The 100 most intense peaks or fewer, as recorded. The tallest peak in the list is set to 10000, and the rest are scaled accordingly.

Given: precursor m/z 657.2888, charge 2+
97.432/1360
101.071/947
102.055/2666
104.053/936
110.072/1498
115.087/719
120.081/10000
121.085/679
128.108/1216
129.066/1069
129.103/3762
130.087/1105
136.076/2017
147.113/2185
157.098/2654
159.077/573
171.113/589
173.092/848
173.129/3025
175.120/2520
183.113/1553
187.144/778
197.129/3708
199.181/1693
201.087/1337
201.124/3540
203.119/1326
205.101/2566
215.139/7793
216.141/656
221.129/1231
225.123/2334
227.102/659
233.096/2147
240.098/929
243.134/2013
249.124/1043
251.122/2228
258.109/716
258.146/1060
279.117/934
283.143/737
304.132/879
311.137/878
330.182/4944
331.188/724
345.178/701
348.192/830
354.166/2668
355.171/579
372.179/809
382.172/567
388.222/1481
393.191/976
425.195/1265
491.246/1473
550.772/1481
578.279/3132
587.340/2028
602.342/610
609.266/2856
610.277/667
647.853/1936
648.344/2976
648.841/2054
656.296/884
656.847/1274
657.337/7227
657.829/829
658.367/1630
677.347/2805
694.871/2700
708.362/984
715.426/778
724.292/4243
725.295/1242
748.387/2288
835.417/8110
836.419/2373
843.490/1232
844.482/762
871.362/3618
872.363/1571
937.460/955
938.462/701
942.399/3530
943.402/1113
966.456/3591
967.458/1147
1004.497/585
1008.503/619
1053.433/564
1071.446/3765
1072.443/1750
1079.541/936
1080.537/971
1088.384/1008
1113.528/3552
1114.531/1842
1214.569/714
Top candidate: EIEAFDSESMR
Estimated confidence: 99%
Competing matches: none
Precursor mass error: +1.9 ppm; Protein's organism: Mus musculus; Order not fixed by the main ion series: E1-I2, S7-E8, S9-M10
Annotation: 102.06 is a1; 104.05 is immonium M; 120.08 is immonium F; 121.09 is immonium F 13C; 175.12 is y1; 215.14 is a2; 216.14 is a2 13C; 225.12 is b2-H2O; 243.13 is b2; 354.17 is b3-H2O; 355.17 is b3-H2O 13C; 372.18 is b3; 393.19 is y3; 609.27 is y5; 724.29 is y6; 725.30 is y6 13C; 871.36 is y7; 872.36 is y7 13C; 942.40 is y8; 943.40 is y8 13C; 1053.43 is y9-H2O; 1071.45 is y9; 1072.44 is y9 13C

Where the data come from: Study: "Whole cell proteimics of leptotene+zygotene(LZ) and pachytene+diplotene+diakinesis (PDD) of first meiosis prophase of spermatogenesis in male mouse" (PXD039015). Species of origin: Mus musculus. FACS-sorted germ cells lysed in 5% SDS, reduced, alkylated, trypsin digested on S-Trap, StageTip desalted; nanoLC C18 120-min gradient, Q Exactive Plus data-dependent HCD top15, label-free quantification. Proteolytic enzyme: trypsin. The spectra come from Q Exactive Plus, and fragmentation was by HCD.